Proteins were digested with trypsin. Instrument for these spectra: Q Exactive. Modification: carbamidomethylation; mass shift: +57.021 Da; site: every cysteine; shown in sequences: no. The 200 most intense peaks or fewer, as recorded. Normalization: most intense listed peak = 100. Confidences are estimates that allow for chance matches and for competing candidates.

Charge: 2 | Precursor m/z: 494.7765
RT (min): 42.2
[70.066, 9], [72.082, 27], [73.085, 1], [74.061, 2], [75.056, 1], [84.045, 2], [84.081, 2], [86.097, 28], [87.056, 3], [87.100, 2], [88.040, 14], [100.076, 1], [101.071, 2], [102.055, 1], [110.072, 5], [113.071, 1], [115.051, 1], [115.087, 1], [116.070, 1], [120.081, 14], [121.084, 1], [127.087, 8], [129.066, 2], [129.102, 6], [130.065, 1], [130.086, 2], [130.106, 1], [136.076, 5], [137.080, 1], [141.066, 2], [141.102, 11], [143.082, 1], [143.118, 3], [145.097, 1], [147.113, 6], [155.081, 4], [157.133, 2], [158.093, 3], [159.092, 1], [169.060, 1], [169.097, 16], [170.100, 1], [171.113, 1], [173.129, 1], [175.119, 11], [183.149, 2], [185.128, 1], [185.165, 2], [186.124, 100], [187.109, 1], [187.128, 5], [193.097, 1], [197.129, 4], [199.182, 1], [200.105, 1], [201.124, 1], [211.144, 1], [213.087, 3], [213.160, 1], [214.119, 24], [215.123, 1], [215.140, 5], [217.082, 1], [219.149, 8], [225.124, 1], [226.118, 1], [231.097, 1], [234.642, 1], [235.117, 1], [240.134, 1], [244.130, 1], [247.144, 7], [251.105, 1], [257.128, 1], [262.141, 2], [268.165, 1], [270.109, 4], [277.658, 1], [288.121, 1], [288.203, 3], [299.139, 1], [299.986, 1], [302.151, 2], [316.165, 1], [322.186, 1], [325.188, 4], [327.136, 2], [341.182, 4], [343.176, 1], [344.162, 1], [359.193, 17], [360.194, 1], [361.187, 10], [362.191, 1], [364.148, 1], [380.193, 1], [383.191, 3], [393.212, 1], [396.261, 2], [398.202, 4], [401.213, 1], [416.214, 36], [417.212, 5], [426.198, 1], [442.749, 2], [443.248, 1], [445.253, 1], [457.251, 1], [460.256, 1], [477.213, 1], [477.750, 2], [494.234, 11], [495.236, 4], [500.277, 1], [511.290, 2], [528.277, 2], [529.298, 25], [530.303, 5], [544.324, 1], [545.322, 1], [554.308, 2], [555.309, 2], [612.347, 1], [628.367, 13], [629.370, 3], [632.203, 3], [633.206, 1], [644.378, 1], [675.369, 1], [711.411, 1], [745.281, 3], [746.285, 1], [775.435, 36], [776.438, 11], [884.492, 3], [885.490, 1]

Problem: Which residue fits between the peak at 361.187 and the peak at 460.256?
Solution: The residue matching the gap of 99.069 is valine (V), residue mass 99.068.

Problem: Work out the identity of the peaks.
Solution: 147.113 y1+ +K, 262.141 y2+ +D, 359.193 y3+ +P, 416.214 y4+ +G, 529.298 y5+ +I, 628.367 y6+ +V, 775.435 y7+ +F, 214.119 b2+ +NV, 361.187 b3+ +F, 460.256 b4+ +V, 129.102 y1-H2O+, 130.086 y1-NH3+, 244.130 y2-H2O+, 341.182 y3-H2O+, 398.202 y4-H2O+, 511.290 y5-H2O+, 343.176 b3-H2O+, 344.162 b3-NH3+, 612.347 b6-H2O+, 87.056 a1+, 186.124 a2+, 127.087 int GP-CO, 143.118 int IG-CO, 155.081 int GP, 171.113 int IG, 185.165 int VI-CO, 213.087 int PD, 213.160 int VI, 219.149 int VF-CO, 247.144 int VF, 268.165 int IGP, 270.109 int GPD, 383.191 int IGPD, 70.066 immonium P, 72.082 immonium V, 84.081 immonium K-NH3, 86.097 immonium L/I, 88.040 immonium D, 120.081 immonium F, 73.085 immonium V 13C, 87.100 immonium L/I 13C, 121.084 immonium F 13C, 130.106 y1-H2O+ 13C, 187.128 a2+ 13C, 215.123 b2+ 13C, 360.194 y3+ 13C, 362.191 b3+ 13C, 530.303 y5+ 13C, 629.370 y6+ 13C, 776.438 y7+ 13C

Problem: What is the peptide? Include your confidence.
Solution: NVFVIGPDK 0.99